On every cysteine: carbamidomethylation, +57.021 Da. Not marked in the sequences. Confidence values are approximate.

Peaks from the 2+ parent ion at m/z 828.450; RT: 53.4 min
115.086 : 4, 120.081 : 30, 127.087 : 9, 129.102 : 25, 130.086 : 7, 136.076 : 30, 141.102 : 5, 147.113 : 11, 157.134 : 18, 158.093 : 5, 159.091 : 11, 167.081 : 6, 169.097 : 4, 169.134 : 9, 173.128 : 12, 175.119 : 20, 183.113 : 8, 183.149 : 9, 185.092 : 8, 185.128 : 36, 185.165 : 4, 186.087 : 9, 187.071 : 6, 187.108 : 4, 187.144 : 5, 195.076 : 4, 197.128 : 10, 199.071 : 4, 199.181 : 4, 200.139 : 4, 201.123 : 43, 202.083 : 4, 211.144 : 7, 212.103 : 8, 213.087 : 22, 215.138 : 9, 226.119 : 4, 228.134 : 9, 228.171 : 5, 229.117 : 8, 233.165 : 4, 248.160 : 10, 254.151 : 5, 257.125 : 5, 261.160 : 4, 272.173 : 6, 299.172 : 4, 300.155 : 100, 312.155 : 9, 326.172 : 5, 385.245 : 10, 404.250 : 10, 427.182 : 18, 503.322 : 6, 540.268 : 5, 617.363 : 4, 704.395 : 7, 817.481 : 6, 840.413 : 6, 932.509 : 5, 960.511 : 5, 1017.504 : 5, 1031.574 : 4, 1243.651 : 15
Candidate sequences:
1) IADIPDVDLSNVGVTK [near certain, 99%]
PTMs: none; Calculated mass: 1654.8778 Da; Cleavages seen: 12 of 15; Measured neutral mass: 1654.885 Da; Order not shown by the fragments: I1-A2, P5-D6, G13-V14
Peak labels: 129.102 [y1-H2O] | 130.086 [y1-NH3] | 147.113 [y1] | 157.134 [a2] | 185.128 [b2] | 248.160 [y2] | 300.155 [b3] | 312.155 [internal-PDV] | 326.172 [internal-DIP] | 404.250 [y4] | 427.182 [internal-PDVD] | 503.322 [y5] | 540.268 [internal-PDVDL] | 617.363 [y6] | 704.395 [y7] | 817.481 [y8] | 932.509 [y9] | 1031.574 [y10] | 1243.651 [y12]

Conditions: Protease used: trypsin. The method of fragmentation was HCD.